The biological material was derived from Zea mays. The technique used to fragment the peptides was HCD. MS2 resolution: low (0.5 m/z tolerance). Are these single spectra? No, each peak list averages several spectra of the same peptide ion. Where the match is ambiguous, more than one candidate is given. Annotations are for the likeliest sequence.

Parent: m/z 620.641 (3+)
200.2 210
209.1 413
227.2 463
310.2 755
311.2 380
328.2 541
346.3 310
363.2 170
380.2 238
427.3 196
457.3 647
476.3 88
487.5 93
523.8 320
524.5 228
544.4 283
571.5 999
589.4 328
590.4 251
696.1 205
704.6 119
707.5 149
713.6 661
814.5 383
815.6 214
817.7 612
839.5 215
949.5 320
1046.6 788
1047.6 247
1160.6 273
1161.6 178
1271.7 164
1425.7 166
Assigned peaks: y2 (310.2) | y3 (457.3) | y7 (949.5) | y8 (1046.6) | y8++ (523.8) | y9 (1160.6) | y11 (1425.7) | y11++ (713.6) | y11+++ (476.3) | y13++ (817.7) | b2 (227.2) | b7 (814.5) | b10++ (571.5) | y10-NH3 (1271.7) | y11-H2O++ (704.6) | a5 (544.4) | b7 iso1 (815.6) | y8 iso1 (1047.6) | y9 iso1 (1161.6)
Match: LIAHHQNPDDVYFYK [secure, 99%]
Mods: none
Chemical formula: C87H122N22O24
Share of listed intensity explained: 66%
Residues whose order the peaks leave open: A3-H4, H5-Q6, V11-Y12, Y14-K15